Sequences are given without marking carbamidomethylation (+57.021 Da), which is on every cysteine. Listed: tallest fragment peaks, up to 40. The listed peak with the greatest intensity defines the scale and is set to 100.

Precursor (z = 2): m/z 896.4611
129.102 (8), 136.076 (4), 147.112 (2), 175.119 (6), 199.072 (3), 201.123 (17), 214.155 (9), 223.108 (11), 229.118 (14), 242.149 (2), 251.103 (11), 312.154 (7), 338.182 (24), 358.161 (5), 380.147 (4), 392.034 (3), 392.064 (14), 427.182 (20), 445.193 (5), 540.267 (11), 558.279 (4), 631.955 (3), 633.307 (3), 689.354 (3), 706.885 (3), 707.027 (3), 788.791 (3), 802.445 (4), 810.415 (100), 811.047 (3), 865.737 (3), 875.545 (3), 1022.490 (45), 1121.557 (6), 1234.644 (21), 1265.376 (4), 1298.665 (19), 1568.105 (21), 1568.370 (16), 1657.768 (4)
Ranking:
- DLESIIVPDPIFDYR 99%
Chemical formula: C83H126N18O26
Calculated mass: 1790.9091 Da
Explained intensity: 64%
Cleavages seen: 9 of 14
Protein: DUF1741 domain-containing protein (A0A5K4FAC4)
Protein's organism: Schistosoma mansoni
Measured neutral mass: 1790.908 Da
Peak assignments:
129.102 8 unassigned
136.076 4 imm(Y)
147.112 2 unassigned
175.119 6 y1
199.072 3 unassigned
201.123 17 a2
214.155 9 unassigned
223.108 11 unassigned
229.118 14 b2
242.149 2 unassigned
251.103 11 unassigned
312.154 7 int VPD
338.182 24 y2
358.161 5 b3
380.147 4 unassigned
392.034 3 unassigned
392.064 14 unassigned
427.182 20 b4-H2O
445.193 5 b4
540.267 11 b5-H2O
558.279 4 b5
631.955 3 unassigned
633.307 3 unassigned
689.354 3 unassigned
706.885 3 unassigned
707.027 3 unassigned
788.791 3 unassigned
802.445 4 unassigned
810.415 100 y6
811.047 3 unassigned
865.737 3 unassigned
875.545 3 unassigned
1022.490 45 y8
1121.557 6 y9
1234.644 21 y10
1265.376 4 unassigned
1298.665 19 unassigned
1568.105 21 unassigned
1568.370 16 unassigned
1657.768 4 unassigned

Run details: Taxonomy: Schistosoma mansoni. Recorded for this sample: material: esophageal fragment; time: adult, 45 days after mouse infection. Peptides were generated by digestion with trypsin.